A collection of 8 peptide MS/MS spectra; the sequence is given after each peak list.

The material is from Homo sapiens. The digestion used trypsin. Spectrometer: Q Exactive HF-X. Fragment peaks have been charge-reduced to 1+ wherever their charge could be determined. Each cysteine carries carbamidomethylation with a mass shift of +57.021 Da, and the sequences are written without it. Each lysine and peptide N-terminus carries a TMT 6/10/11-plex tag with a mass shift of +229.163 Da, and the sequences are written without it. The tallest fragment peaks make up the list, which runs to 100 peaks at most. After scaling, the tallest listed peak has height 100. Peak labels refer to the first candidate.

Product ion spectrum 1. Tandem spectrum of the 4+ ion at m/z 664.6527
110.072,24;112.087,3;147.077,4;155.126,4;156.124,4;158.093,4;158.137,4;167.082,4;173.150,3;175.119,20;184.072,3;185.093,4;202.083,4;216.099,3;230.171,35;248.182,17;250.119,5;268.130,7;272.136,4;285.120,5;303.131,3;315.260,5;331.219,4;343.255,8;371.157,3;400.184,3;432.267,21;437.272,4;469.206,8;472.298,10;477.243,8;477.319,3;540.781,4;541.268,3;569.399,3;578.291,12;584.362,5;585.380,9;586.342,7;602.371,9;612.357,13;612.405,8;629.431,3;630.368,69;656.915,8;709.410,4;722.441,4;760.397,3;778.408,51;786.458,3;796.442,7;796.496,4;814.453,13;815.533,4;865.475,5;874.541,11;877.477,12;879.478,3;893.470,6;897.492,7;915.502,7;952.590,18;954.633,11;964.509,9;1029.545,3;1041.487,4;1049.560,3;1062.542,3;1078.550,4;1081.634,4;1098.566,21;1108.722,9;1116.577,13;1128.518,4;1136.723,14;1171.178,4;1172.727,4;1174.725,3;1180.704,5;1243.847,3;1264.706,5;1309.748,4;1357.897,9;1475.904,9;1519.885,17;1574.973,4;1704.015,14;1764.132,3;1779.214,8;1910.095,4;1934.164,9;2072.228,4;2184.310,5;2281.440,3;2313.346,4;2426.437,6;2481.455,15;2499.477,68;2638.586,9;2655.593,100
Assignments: 175.119: y1, 629.431: y3, 815.533: y5, 952.590: y6, 1081.634: y7, 1180.704: y8, 1309.748: y9, 1519.885: y11, 1934.164: y13, 2184.310: y15, 2313.346: y16, 343.255: b1, 472.298: b2, 585.380: b3, 722.441: b4, 1136.723: b6, 1475.904: b9, 1574.973: b10, 1704.015: b11, 158.093: y1-NH3, 612.405: y3-NH3, 1910.095: b13-H2O, 315.260: a1, 1108.722: a6, 2655.593: precursor, 110.072: imm H, 112.087: imm R-NH3, 230.171: cleaved tag
Proposed peptides:
* IELHGKPIEVEHSVPKR, 0.99

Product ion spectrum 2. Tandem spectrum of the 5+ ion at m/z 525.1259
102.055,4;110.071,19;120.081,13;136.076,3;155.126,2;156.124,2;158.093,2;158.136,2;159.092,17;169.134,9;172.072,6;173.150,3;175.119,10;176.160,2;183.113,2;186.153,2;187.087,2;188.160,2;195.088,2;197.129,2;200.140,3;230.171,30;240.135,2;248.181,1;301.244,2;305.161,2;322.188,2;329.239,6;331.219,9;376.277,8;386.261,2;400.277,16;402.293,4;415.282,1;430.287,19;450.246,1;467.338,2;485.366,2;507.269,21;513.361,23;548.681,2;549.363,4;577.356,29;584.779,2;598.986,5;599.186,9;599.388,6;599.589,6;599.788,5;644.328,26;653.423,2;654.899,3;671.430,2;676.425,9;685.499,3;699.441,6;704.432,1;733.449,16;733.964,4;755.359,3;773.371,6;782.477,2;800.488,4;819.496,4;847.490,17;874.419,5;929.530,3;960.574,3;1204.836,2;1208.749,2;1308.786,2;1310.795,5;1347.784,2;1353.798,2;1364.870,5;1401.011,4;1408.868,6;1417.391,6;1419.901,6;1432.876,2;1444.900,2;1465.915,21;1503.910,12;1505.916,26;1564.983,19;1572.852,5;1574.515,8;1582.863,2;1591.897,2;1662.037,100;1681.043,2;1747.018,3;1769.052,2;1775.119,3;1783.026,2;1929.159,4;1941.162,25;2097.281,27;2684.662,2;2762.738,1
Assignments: 376.277: y1, 1204.836: y4, 1364.870: y5, 1465.915: y6, 1564.983: y7, 1662.037: y8, 1775.119: y9, 331.219: b1, 430.287: b2, 577.356: b3, 676.425: b4, 733.449: b5, 847.490: b6, 960.574: b7, 1929.159: y11-NH3, 402.293: a2, 549.363: a3, 819.496: a6, 120.081: imm F, 230.171: cleaved tag
Proposed peptides:
* TVFVGNLPVTCNKKK, 0.99

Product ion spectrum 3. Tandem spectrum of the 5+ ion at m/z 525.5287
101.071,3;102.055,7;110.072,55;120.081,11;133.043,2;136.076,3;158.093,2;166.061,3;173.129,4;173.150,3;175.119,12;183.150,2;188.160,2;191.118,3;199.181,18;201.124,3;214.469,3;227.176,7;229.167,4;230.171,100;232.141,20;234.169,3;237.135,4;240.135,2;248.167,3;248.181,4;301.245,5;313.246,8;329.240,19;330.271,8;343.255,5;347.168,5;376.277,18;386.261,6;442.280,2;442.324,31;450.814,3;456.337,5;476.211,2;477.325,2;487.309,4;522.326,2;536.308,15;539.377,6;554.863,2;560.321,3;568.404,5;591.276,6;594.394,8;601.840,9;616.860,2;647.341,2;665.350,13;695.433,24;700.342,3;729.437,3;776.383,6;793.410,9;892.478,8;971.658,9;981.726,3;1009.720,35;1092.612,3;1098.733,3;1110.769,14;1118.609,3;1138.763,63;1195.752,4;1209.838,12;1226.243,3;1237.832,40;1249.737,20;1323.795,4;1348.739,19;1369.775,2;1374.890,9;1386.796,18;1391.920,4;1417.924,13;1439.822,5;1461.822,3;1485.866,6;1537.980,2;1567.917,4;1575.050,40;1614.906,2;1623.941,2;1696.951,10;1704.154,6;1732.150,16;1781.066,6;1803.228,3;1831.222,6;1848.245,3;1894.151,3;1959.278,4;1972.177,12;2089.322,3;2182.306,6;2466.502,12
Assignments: 376.277: y1, 536.308: y2, 665.350: y3, 793.410: y4, 892.478: y5, 1249.737: y6, 1386.796: y7, 1485.866: y8, 1614.906: y9, 1972.177: y10, 2182.306: y12, 329.240: b1, 442.324: b2, 539.377: b3, 1009.720: b5, 1138.763: b6, 1237.832: b7, 1374.890: b8, 1732.150: b9, 1831.222: b10, 1959.278: b11, 647.341: y3-H2O, 776.383: y4-NH3, 616.860: y6-NH3^2, 1369.775: y7-NH3, 301.245: a1, 981.726: a5, 1110.769: a6, 1209.838: a7, 1704.154: a9, 1803.228: a10, 237.135: VH internal, 487.309: KE internal, 568.404: PLK internal, 594.394: VHK internal, 101.071: imm Q, 102.055: imm E, 110.072: imm H, 133.043: imm C(cam), 230.171: cleaved tag
Proposed peptides:
* VIPLKEVHKVQECK, 0.99

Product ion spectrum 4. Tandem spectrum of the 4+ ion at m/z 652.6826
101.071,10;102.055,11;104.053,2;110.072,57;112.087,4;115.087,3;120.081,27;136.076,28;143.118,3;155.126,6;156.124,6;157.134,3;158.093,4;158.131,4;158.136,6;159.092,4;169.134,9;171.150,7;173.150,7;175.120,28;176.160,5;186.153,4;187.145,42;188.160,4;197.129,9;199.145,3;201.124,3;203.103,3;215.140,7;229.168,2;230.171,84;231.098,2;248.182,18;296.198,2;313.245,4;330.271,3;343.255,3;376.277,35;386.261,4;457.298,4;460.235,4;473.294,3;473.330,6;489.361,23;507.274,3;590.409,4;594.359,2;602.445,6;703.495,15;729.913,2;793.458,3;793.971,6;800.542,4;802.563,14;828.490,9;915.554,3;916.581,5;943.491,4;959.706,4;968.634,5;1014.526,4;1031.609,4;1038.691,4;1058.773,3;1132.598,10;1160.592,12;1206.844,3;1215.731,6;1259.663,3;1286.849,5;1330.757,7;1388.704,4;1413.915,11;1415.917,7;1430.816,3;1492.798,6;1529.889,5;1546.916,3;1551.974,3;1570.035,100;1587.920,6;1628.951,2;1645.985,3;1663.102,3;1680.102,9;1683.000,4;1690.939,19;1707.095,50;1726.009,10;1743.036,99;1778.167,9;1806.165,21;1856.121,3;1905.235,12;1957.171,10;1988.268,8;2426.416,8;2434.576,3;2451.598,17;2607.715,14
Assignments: 376.277: y1, 489.361: y2, 602.445: y3, 703.495: y4, 802.563: y5, 1038.691: y7, 343.255: b1, 1570.035: b8, 1707.095: b9, 1806.165: b10, 1905.235: b11, 1988.268: b12-H2O, 1778.167: a10, 2607.715: precursor, 110.072: imm H, 230.171: cleaved tag
Proposed peptides:
* IVKANKLDHVVTIIK, 0.99

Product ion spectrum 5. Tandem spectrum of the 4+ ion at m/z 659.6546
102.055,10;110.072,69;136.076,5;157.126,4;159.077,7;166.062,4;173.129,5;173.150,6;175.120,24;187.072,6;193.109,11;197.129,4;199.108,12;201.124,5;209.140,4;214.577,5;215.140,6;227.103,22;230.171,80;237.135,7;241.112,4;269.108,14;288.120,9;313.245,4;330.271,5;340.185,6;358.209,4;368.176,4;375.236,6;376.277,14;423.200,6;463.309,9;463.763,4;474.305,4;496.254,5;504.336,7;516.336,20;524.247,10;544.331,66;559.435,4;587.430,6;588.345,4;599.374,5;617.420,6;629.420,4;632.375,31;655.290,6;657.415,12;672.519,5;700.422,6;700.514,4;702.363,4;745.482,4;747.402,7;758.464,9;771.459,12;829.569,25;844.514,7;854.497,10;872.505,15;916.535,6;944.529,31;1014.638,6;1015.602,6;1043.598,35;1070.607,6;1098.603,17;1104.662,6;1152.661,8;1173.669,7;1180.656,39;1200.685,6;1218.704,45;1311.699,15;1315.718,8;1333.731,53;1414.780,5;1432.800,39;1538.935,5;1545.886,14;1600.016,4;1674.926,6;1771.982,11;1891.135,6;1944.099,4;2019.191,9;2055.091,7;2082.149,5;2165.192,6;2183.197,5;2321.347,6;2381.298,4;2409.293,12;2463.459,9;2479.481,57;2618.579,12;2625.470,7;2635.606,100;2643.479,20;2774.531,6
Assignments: 376.277: y1, 504.336: y2, 617.420: y3, 745.482: y4, 587.430: b1, 700.514: b2, 1014.638: b5, 1600.016: b8, 1891.135: b10, 2019.191: b11, 559.435: a1, 672.519: a2, 2635.606: precursor, 102.055: imm E, 136.076: imm Y, 230.171: cleaved tag
Proposed peptides:
* KLQGEVEKYQQLQK, 0.90

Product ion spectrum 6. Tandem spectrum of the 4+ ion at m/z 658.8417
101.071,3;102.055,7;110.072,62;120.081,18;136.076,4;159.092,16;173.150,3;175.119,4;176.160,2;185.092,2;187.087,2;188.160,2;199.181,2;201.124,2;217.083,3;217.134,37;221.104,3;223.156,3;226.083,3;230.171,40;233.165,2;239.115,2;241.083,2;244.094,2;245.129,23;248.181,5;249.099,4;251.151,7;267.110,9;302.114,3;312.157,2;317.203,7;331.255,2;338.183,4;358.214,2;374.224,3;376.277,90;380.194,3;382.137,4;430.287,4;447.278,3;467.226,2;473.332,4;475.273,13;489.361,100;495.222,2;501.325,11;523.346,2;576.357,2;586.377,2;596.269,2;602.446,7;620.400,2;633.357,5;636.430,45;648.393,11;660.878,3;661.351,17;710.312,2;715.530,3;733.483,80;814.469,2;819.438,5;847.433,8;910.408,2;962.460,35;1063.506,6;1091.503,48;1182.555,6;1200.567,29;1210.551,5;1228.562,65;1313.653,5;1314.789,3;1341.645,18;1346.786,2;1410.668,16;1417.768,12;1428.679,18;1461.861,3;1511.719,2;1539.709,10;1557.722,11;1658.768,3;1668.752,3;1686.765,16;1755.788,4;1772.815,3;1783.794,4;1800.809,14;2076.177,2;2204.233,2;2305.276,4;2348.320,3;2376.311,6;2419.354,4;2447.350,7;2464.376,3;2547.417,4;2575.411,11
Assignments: 376.277: y1, 489.361: y2, 636.430: y3, 733.483: y4, 317.203: b1, 374.224: b2, 475.273: b3, 661.351: b4, 847.433: b5, 962.460: b6, 1091.503: b7, 1228.562: b8, 1341.645: b9, 1428.679: b10, 1557.722: b11, 1686.765: b12, 1800.809: b13, 1210.551: b8-H2O, 1410.668: b10-H2O, 1539.709: b11-H2O, 1668.752: b12-H2O, 1783.794: b13-NH3, 1063.506: b16-H2O^2, 447.278: a3, 633.357: a4, 819.438: a5, 1200.567: a8, 1313.653: a9, 1658.768: a12, 1772.815: a13, 201.124: LS internal, 217.083: SE internal, 217.134: PF-CO internal, 223.156: HL-CO internal, 226.083: EN-H2O internal, 239.115: EH-CO internal, 244.094: EN internal, 245.129: PF internal, 249.099: EH-H2O internal, 251.151: HL internal, 267.110: EH internal, 302.114: WD internal, 338.183: HLS internal, 358.214: PFI internal, 380.194: EHL internal, 382.137: DEH internal, 467.226: EHLS internal, 495.222: DEHL internal, 102.055: imm E, 110.072: imm H, 120.081: imm F, 159.092: imm W, 230.171: cleaved tag
Proposed peptides:
* SGTWWDEHLSEENVPFIK, 0.99

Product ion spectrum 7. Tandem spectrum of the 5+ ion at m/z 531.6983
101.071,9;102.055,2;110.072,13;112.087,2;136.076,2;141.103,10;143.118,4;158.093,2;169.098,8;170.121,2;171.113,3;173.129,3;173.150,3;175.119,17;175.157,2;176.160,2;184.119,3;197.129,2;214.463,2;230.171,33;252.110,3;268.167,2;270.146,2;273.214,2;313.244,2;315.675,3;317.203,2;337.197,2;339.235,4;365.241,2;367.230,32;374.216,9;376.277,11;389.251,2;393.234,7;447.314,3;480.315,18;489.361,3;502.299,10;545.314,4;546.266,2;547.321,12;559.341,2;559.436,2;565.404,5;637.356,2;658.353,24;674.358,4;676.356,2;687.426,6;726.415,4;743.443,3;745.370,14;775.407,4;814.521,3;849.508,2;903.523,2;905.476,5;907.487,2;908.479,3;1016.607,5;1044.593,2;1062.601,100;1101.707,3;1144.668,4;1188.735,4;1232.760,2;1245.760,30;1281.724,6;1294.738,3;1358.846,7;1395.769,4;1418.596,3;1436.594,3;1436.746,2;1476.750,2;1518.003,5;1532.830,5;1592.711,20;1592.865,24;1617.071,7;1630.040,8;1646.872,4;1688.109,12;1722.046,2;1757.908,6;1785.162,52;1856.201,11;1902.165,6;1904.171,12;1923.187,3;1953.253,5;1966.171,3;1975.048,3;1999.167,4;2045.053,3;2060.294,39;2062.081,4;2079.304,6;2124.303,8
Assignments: 175.119: y1, 374.216: y3, 546.266: y5, 903.523: y6, 1016.607: y7, 1144.668: y8, 1281.724: y9, 1395.769: y10, 1532.830: y11, 1646.872: y12, 1975.048: y15, 2062.081: y16, 367.230: b1, 184.119: b1^2, 480.315: b2, 158.093: y1-NH3, 1757.908: y13-NH3, 2045.053: y16-NH3, 339.235: a1, 565.404: a3, 101.071: imm Q, 110.072: imm H, 112.087: imm R-NH3, 230.171: cleaved tag
Proposed peptides:
* HLISSLQNHNHQLKGDAQR, 0.99

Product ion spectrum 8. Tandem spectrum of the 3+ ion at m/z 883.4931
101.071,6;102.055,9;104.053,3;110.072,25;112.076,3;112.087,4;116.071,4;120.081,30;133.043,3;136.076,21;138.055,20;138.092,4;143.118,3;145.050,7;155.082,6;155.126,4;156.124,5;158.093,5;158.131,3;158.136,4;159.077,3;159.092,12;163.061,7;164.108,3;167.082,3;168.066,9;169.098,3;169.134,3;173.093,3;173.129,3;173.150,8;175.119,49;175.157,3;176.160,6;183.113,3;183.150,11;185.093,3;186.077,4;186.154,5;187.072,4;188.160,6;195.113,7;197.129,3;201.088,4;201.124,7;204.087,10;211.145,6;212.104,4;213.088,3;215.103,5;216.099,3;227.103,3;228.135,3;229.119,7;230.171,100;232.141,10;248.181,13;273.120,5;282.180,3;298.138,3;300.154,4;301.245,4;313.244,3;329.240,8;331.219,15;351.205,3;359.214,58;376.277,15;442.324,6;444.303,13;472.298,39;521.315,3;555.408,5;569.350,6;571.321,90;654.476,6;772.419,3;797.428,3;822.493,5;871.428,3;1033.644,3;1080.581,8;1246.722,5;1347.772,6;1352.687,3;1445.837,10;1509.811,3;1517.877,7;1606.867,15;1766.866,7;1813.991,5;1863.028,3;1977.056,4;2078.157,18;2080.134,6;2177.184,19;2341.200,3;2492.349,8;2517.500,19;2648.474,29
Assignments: 175.119: y1, 571.321: y5, 871.428: y8, 2080.134: y17, 2177.184: y18, 359.214: b1, 472.298: b2, 569.350: b3, 822.493: b6, 1080.581: b8, 2078.157: b15, 158.093: y1-NH3, 273.120: y2-NH3, 331.219: a1, 444.303: a2, 2648.474: precursor, 282.180: PLA internal, 300.154: LAD internal, 351.205: PPGV internal, 101.071: imm Q, 102.055: imm E, 112.087: imm R-NH3, 230.171: cleaved tag
Proposed peptides:
* ELPPGVEELLNKGQDPLADR, 0.90